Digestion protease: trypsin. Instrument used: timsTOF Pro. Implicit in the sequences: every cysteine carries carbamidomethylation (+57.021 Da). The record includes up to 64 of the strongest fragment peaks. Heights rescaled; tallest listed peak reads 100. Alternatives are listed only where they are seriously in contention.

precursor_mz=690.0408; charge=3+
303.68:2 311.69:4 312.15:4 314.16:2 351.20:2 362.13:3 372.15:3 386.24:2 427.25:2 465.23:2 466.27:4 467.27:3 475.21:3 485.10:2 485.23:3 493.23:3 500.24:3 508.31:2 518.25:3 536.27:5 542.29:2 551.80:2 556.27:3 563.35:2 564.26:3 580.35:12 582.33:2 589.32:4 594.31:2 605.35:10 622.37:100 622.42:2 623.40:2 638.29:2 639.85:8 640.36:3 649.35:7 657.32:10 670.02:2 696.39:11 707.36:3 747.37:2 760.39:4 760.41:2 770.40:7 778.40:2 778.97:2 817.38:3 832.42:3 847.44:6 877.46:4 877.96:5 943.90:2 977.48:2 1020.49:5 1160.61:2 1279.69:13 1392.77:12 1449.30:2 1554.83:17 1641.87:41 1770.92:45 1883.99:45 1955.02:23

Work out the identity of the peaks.
mz,ion
622.37,y5+
311.69,y5++
589.32,y10++
639.85,y11++ +T
696.39,y12++ +L
1554.83,y13+ +Y
1641.87,y14+ +S
1770.92,y15+ +E
1883.99,y16+ +L
1955.02,y17+ +A
427.25,b4+
605.35,y5-NH3+
1160.61,y10-NH3+
372.15,QQD internal
465.23,SYLT internal
485.23,LQQD internal
493.23,LESY internal

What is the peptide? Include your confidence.
#1 LALESYLTALQQDPPRPR (prob. 99%)

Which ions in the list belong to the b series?
b4.

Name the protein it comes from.
Amyloid-beta A4 protein (appa, A0A8C9YXR9, Sander lucioperca), residues 495 to 512.

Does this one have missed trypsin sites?
Missed cleavages: none.